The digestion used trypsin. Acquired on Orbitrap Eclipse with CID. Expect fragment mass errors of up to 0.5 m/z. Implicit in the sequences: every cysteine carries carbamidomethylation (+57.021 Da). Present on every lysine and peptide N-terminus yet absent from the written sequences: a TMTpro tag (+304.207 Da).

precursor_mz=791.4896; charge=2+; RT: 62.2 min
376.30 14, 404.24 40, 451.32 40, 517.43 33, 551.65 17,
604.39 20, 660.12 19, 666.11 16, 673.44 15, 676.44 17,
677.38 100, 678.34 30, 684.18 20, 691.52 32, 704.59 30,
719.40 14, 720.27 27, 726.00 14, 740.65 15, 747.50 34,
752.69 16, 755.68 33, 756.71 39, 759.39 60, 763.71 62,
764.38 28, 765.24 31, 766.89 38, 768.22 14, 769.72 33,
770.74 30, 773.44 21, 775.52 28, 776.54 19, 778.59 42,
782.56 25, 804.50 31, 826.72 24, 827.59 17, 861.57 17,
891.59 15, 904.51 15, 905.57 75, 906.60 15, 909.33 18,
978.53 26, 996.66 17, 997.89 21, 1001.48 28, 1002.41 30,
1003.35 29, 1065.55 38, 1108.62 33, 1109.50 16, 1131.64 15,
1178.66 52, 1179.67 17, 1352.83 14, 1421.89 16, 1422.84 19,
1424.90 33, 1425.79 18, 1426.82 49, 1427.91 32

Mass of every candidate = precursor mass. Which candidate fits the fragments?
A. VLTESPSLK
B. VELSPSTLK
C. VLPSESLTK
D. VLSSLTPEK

Pick D, VLSSLTPEK.

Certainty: confident
Peaks accounted for:
mz,ion
376.30,a1+
404.24,b1+
451.32,y1+
517.43,b2+
604.39,b3+
673.44,b4-H2O+
677.38,y3+
678.34,y3+ iso1
691.52,b4+
778.59,y4+
782.56,p-H2O++
804.50,b5+
891.59,y5+
905.57,b6+
906.60,b6+ iso1
978.53,y6+
1065.55,y7+
1131.64,b8+
1178.66,y8+
1179.67,y8+ iso1